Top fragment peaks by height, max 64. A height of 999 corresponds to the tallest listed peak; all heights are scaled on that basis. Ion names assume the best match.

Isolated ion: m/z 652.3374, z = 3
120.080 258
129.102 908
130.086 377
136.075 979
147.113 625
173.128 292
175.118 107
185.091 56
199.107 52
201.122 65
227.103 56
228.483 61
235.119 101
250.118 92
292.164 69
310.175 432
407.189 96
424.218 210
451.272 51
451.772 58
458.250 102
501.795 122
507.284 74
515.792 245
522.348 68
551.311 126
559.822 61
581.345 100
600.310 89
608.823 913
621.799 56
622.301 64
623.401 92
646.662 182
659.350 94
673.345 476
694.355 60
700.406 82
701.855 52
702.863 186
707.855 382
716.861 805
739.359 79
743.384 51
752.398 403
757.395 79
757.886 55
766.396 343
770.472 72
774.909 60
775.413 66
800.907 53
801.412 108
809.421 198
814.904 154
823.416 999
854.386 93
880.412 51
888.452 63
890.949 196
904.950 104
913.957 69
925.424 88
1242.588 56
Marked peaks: 147.113 [y1]; 310.175 [y2]; 424.218 [y3]; 739.359 [y6]; 854.386 [y7]; 925.424 [y8]; 451.272 [b7²⁺]; 515.792 [b8²⁺]; 551.311 [b9²⁺]; 608.823 [b10²⁺]; 673.345 [b11²⁺]; 716.861 [b12²⁺]; 766.396 [b13²⁺]; 823.416 [b14²⁺]; 904.950 [b15²⁺]; 129.102 [y1-H2O]; 130.086 [y1-NH3]; 292.164 [y2-H2O]; 407.189 [y3-NH3]; 890.949 [y15-H2O²⁺]; 522.348 [b4-NH3]; 623.401 [b5-NH3]; 770.472 [b6-NH3]; 600.310 [b10-NH3²⁺]; 707.855 [b12-H2O²⁺]; 757.395 [b13-H2O²⁺]; 757.886 [b13-NH3²⁺]; 814.904 [b14-NH3²⁺]; 646.662 [precursor-NH3³⁺]; 120.080 [immonium F]; 136.075 [immonium Y]; 451.772 [b7²⁺ isotope]
Sequence: RRLITFNEADESVNYK [99%]
Mods: none | Chemical formula: C85H135N25O28 | Mass error: -0.2 ppm | Bond coverage: 9 of 15 | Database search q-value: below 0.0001 | Organism: Homo sapiens | Order taken from the database: R1-N7

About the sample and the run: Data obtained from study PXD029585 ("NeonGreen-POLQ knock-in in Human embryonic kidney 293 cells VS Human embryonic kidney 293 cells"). The sample under study is from Homo sapiens. Recorded for this sample: strain: HEK-293T; material: nuclear extract; extract: mNeonGreen-Trap immunoprecipitation. Proteolysis was carried out with trypsin. Peptides were fragmented with HCD and the spectra were recorded on Orbitrap Exploris 480.